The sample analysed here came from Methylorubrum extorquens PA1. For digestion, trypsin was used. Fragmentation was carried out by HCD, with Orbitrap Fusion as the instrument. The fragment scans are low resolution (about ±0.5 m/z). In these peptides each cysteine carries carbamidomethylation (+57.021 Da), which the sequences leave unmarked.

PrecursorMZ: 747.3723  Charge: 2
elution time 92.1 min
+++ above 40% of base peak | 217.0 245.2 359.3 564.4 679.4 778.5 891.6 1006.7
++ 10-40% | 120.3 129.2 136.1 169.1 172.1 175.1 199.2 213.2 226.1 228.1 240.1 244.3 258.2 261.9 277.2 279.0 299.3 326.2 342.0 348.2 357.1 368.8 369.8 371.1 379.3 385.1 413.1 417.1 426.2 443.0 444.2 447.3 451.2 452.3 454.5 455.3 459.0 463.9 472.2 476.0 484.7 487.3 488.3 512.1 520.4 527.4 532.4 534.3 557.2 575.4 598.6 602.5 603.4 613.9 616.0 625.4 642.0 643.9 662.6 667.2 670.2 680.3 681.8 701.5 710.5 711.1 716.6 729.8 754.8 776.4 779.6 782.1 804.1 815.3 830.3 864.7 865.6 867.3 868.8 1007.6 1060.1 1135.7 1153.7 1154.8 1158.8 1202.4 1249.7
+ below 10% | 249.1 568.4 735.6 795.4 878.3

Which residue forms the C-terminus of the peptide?
Arginine, symbol R.

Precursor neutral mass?
1492.730 Da, obtained as 2 × (m/z − 1.00728).

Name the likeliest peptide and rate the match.
MLNEDIVDLFER, probability 99%

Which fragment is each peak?
175.1 is y1 | 451.2 is y3 | 564.4 is y4 | 679.4 is y5 | 778.5 is y6 | 891.6 is y7 | 1006.7 is y8 | 1135.7 is y9 | 568.4 is y9++ | 1249.7 is y10 | 625.4 is y10++ | 245.2 is b2 | 359.3 is b3 | 488.3 is b4 | 603.4 is b5 | 217.0 is a2 | 575.4 is a5 | 120.3 is F immonium | 680.3 is y5 isotope | 779.6 is y6 isotope | 1007.6 is y8 isotope

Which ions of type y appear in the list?
y1, y3, y4, y5, y6, y7, y8, y9 and y10.

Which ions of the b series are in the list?
b2, b3, b4 and b5.